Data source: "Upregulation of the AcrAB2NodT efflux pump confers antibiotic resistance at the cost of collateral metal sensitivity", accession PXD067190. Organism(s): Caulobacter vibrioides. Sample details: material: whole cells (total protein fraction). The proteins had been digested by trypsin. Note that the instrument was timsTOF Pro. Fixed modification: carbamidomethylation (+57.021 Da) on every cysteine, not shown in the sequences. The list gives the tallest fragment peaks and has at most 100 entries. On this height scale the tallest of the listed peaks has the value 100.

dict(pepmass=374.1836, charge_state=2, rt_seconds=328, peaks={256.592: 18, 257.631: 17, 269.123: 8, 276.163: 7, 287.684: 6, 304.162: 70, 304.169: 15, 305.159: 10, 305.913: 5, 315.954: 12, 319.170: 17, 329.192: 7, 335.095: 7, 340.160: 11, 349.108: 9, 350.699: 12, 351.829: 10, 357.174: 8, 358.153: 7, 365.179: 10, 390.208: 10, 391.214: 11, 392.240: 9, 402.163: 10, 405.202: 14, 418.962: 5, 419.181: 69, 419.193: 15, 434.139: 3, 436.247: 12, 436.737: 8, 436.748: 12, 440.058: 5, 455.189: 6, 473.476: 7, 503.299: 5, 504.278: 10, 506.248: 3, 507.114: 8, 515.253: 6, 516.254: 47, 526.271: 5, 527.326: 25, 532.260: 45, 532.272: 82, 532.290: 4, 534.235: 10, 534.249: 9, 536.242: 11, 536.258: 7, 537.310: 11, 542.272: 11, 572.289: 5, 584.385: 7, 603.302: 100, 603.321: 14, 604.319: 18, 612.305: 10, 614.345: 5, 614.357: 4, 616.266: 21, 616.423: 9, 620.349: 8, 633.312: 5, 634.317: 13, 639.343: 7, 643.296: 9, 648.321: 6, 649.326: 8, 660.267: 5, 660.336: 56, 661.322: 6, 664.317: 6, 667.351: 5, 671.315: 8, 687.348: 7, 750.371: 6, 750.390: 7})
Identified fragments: 304.16 = y2, 419.19 = y3, 532.27 = y4, 603.30 = y5, 660.34 = y6, 402.16 = y3-NH3, 515.25 = y4-NH3, 257.63 = y4-H2O++, 643.30 = y6-NH3, 365.18 = parent-H2O++
Rank 1: SGAIDER (98%)
PTMs: none; Molecular formula: C29H50N10O13; Theoretical neutral mass: 746.3559 Da; Precursor error: -4.3 ppm; Backbone bonds with an ion: 5 of 6; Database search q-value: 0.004; Precursor neutral mass: 746.353 Da; Residues the ladder does not order: E6-R7